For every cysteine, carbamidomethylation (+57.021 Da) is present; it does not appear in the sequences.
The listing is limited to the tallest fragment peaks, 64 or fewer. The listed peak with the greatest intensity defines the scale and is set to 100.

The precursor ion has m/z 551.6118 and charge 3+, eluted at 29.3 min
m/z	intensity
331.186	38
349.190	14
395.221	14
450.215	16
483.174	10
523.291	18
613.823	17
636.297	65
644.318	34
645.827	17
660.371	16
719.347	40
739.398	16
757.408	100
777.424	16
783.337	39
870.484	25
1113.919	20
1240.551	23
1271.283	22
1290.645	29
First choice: GAPHPPSLLM[Oxidation]ADTW[Oxidation]K [0.40]
Annotation:
- 757.408: b8
- 636.297: y5
- 783.337: y6
- 644.318: b7
- 1290.645: y11
- 870.484: b9
- 645.827: y11^2+
- 613.823: y11-CH4SO^2+
- 739.398: b8-H2O
- 349.190: y2

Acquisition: The sample derives from Arabidopsis thaliana. Sample conditions: strain: Col-0; time: 2.5 weeks growth; medium: soil, 16 hour photoperiod. Proteins were digested with trypsin. The mass spectrometer used for acquisition was Q Exactive.